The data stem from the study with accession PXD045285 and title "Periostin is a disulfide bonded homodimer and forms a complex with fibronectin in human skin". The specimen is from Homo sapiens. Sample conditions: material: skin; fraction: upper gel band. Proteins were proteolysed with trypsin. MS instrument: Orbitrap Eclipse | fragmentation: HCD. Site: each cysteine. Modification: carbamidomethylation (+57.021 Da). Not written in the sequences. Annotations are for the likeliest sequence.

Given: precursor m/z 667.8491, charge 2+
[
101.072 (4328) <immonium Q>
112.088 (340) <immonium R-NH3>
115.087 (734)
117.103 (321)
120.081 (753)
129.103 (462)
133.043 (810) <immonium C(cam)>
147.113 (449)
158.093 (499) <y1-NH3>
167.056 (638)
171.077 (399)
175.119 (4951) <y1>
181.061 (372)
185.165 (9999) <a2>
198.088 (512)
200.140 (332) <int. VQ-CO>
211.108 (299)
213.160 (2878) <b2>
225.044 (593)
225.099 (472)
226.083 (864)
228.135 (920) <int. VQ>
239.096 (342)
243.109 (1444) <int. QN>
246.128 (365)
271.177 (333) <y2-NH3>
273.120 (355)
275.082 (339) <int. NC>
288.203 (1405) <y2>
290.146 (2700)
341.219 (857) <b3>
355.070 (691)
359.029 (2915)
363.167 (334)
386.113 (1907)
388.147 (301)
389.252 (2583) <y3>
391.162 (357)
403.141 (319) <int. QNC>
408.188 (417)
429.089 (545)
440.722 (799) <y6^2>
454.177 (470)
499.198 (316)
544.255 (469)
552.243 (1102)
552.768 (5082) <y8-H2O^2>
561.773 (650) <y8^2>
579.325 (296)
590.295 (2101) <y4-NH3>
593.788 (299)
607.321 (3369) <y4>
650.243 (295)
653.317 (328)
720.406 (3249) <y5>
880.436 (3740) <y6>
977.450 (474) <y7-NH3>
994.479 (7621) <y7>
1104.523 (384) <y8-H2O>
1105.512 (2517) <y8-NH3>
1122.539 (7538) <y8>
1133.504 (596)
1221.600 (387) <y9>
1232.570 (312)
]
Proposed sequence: LVQNCLW(diox)TLR
How sure: 90%
Runners-up: -
Intensity explained: 76%
Bond coverage: 9 of 9
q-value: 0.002
Observed mass: 1333.684 Da